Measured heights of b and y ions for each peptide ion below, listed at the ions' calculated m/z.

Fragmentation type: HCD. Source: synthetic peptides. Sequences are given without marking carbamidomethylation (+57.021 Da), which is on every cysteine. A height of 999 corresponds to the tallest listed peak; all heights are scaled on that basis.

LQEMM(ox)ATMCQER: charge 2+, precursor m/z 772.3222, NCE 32
> 175.119, 412 (y1)
> 242.150, 999 (b2)
> 304.162, 57 (y2)
> 371.193, 455 (b3)
> 412.673, 4 (y6 2+)
> 432.220, 100 (y3)
> 502.233, 82 (b4)
> 592.251, 4 (y4)
> 649.268, 52 (b5)
> 720.305, 14 (b6)
> 824.339, 3 (y6)
> 952.394, 21 (b8)
> 1042.411, 4 (y8)

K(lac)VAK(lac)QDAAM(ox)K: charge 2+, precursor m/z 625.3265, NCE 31
> 147.113, 237 (y1)
> 294.148, 154 (y2)
> 300.192, 589 (b2)
> 340.158, 9 (y6 2+)
> 365.185, 164 (y3)
> 371.229, 270 (b3)
> 407.719, 31 (b6 2+)
> 436.222, 167 (y4)
> 440.216, 26 (y7 2+)
> 443.237, 74 (b7 2+)
> 475.734, 59 (y8 2+)
> 478.756, 7 (b8 2+)
> 525.268, 31 (y9 2+)
> 551.249, 135 (y5)
> 571.345, 72 (b4)
> 679.308, 261 (y6)
> 699.404, 14 (b5)
> 814.430, 38 (b6)
> 879.424, 333 (y7)
> 885.468, 35 (b7)
> 950.461, 999 (y8)
> 956.505, 19 (b8)
> 1049.530, 140 (y9)

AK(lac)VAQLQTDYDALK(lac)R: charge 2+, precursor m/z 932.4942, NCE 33
> 175.119, 323 (y1)
> 272.160, 999 (b2)
> 371.229, 410 (b3)
> 375.235, 57 (y2)
> 442.266, 124 (b4)
> 488.319, 73 (y3)
> 559.356, 351 (y4)
> 570.325, 54 (b5)
> 674.383, 89 (y5)
> 683.409, 69 (b6)
> 837.446, 345 (y6)
> 952.473, 225 (y7)
> 1053.521, 429 (y8)
> 1181.580, 557 (y9)
> 1294.664, 527 (y10)
> 1422.722, 216 (y11)
> 1493.759, 590 (y12)
> 1592.828, 235 (y13)

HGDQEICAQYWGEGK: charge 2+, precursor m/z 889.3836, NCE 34
> 147.113, 342 (y1)
> 195.088, 655 (b2)
> 204.134, 826 (y2)
> 310.115, 355 (b3)
> 333.177, 206 (y3)
> 390.198, 999 (y4)
> 420.669, 45 (b7 2+)
> 438.173, 245 (b4)
> 456.187, 66 (b8 2+)
> 567.216, 606 (b5)
> 576.278, 699 (y5)
> 601.748, 41 (b10 2+)
> 680.300, 569 (b6)
> 694.788, 22 (b11 2+)
> 739.341, 392 (y6)
> 840.331, 281 (b7)
> 867.400, 94 (y7)
> 911.368, 319 (b8)
> 938.437, 129 (y8)
> 1039.426, 635 (b9)
> 1098.467, 294 (y9)
> 1202.490, 457 (b10)
> 1211.551, 129 (y10)
> 1340.594, 89 (y11)
> 1388.569, 112 (b11)
> 1445.590, 69 (b12)
> 1468.653, 52 (y12)
> 1574.633, 69 (b13)
> 1583.679, 57 (y13)
> 1640.701, 112 (y14)

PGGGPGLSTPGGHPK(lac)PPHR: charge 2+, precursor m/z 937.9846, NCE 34
> 155.081, 74 (b2)
> 175.119, 202 (y1)
> 212.103, 58 (b3)
> 269.124, 157 (b4)
> 312.178, 27 (y2)
> 366.177, 44 (b5)
> 409.231, 77 (y3)
> 423.199, 151 (b6)
> 506.283, 798 (y4)
> 536.283, 185 (b7)
> 576.307, 62 (y10 2+)
> 623.315, 64 (b8)
> 670.347, 24 (y12 2+)
> 724.362, 64 (b9)
> 803.452, 743 (y6)
> 803.926, 84 (y15 2+)
> 860.948, 23 (y17 2+)
> 889.458, 22 (y18 2+)
> 940.511, 106 (y7)
> 997.533, 38 (y8)
> 1054.554, 80 (y9)
> 1072.517, 223 (b13)
> 1151.607, 999 (y10)
> 1252.655, 184 (y11)
> 1339.687, 383 (y12)
> 1369.686, 138 (b15)
> 1452.771, 34 (y13)
> 1509.792, 61 (y14)
> 1606.845, 46 (y15)

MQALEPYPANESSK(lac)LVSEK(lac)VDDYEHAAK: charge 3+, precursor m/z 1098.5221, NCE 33
> 147.113, 369 (y1)
> 260.106, 741 (b2)
> 331.143, 999 (b3)
> 426.246, 202 (y4)
> 718.352, 134 (y6)
> 833.379, 166 (y7)
> 833.386, 166 (b7)
> 948.406, 264 (y8)
> 1047.474, 136 (y9)
> 1247.590, 323 (y10)
> 1376.633, 141 (y11)
> 1463.665, 343 (y12)
> 1562.733, 278 (y13)
> 1675.817, 188 (y14)

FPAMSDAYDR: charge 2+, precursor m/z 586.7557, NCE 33
> 175.119, 413 (y1)
> 245.128, 205 (b2)
> 290.146, 48 (y2)
> 316.166, 136 (b3)
> 429.177, 11 (y7 2+)
> 447.206, 19 (b4)
> 453.209, 40 (y3)
> 513.221, 444 (y9 2+)
> 524.246, 295 (y4)
> 534.238, 34 (b5)
> 639.273, 142 (y5)
> 649.265, 11 (b6)
> 726.305, 525 (y6)
> 857.346, 716 (y7)
> 928.383, 999 (y8)
> 1025.436, 244 (y9)

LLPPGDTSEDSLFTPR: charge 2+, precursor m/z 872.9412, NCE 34
> 175.119, 248 (y1)
> 227.175, 38 (b2)
> 272.172, 48 (y2)
> 373.219, 43 (y3)
> 520.288, 19 (y4)
> 526.256, 38 (y9 2+)
> 711.331, 278 (y13 2+)
> 720.404, 93 (y6)
> 759.857, 999 (y14 2+)
> 835.431, 31 (y7)
> 964.473, 35 (y8)
> 1051.505, 61 (y9)
> 1152.553, 99 (y10)
> 1324.602, 128 (y12)
> 1421.654, 143 (y13)
> 1518.707, 29 (y14)

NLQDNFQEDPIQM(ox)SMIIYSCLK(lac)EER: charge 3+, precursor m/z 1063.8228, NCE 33
> 175.119, 999 (y1)
> 228.134, 328 (b2)
> 304.162, 526 (y2)
> 356.193, 244 (b3)
> 433.204, 447 (y3)
> 633.320, 295 (y4)
> 732.331, 361 (b6)
> 746.404, 368 (y5)
> 1104.459, 403 (b9)
> 1314.596, 231 (b11)

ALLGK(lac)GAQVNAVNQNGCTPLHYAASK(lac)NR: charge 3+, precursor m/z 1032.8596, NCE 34
> 175.119, 293 (y1)
> 185.128, 718 (b2)
> 289.162, 124 (y2)
> 298.213, 171 (b3)
> 355.234, 113 (b4)
> 489.278, 93 (y3)
> 509.757, 53 (y8 2+)
> 555.350, 160 (b5)
> 576.310, 286 (y4)
> 612.372, 63 (b6)
> 614.825, 85 (y10 2+)
> 647.347, 306 (y5)
> 665.349, 73 (y11 2+)
> 683.409, 93 (b7)
> 718.384, 725 (y6)
> 881.448, 909 (y7)
> 1018.506, 671 (y8)
> 1131.591, 99 (y9)
> 1228.643, 999 (y10)
> 1271.614, 173 (y23 2+)
> 1329.691, 296 (y11)
> 1546.743, 86 (y13)

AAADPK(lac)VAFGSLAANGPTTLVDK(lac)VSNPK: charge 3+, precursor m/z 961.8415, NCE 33
> 143.081, 250 (b2)
> 147.113, 233 (y1)
> 214.119, 110 (b3)
> 244.166, 753 (y2)
> 329.146, 241 (b4)
> 358.208, 338 (y3)
> 426.198, 28 (b5)
> 445.241, 515 (y4)
> 472.248, 30 (b9 2+)
> 479.764, 22 (y8 2+)
> 500.759, 25 (b10 2+)
> 544.275, 18 (b11 2+)
> 544.309, 255 (y5)
> 600.817, 19 (b12 2+)
> 626.314, 280 (b6)
> 636.335, 23 (b13 2+)
> 685.880, 122 (y12 2+)
> 714.391, 30 (y13 2+)
> 725.383, 683 (b7)
> 744.425, 340 (y6)
> 796.420, 405 (b8)
> 856.436, 50 (b18 2+)
> 859.452, 862 (y7)
> 943.488, 267 (b9)
> 958.520, 999 (y8)
> 1000.510, 126 (b10)
> 1070.550, 138 (b22 2+)
> 1071.604, 478 (y9)
> 1087.542, 200 (b11)
> 1129.605, 45 (y22 2+)
> 1172.652, 344 (y10)
> 1200.626, 63 (b12)
> 1271.663, 69 (b13)
> 1273.700, 150 (y11)
> 1342.700, 61 (b14)
> 1370.753, 475 (y12)
> 1427.774, 304 (y13)
> 1456.743, 36 (b15)
> 1513.765, 46 (b16)
> 1541.817, 204 (y14)
> 1612.854, 75 (y15)
> 1683.891, 39 (y16)

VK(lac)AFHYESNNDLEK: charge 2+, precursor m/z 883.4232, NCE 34
> 147.113, 467 (y1)
> 276.155, 452 (y2)
> 300.192, 952 (b2)
> 371.229, 999 (b3)
> 389.239, 280 (y3)
> 504.266, 123 (y4)
> 518.297, 144 (b4)
> 624.778, 147 (y10 2+)
> 655.356, 372 (b5)
> 689.307, 281 (b11 2+)
> 732.352, 83 (y6)
> 733.831, 112 (y12 2+)
> 818.420, 257 (b6)
> 819.384, 400 (y7)
> 833.889, 346 (y13 2+)
> 947.462, 243 (b7)
> 948.427, 401 (y8)
> 1111.490, 710 (y9)
> 1148.537, 143 (b9)
> 1248.549, 388 (y10)
> 1377.607, 410 (b11)
> 1395.618, 96 (y11)
> 1466.655, 223 (y12)
> 1490.691, 127 (b12)
> 1619.734, 113 (b13)

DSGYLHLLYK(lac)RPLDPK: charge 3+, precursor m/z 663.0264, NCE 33
> 147.113, 221 (y1)
> 203.066, 25 (b2)
> 244.166, 999 (y2)
> 260.088, 55 (b3)
> 423.151, 94 (b4)
> 536.235, 35 (b5)
> 569.329, 12 (y5)
> 673.294, 134 (b6)
> 709.875, 37 (b11 2+)
> 726.422, 26 (y11 2+)
> 786.378, 112 (b7)
> 814.943, 83 (b13 2+)
> 872.457, 405 (b14 2+)
> 893.007, 7 (y14 2+)
> 899.462, 60 (b8)
> 1062.526, 18 (b9)
> 1088.610, 11 (y8)
> 1201.694, 20 (y9)
> 1262.642, 14 (b10)
> 1314.778, 12 (y10)
> 1418.743, 7 (b11)

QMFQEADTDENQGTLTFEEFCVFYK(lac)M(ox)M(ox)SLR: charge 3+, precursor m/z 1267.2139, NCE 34
> 175.119, 250 (y1)
> 260.106, 108 (b2)
> 288.203, 89 (y2)
> 375.235, 999 (y3)
> 639.815, 252 (y9 2+)
> 1278.622, 124 (y9)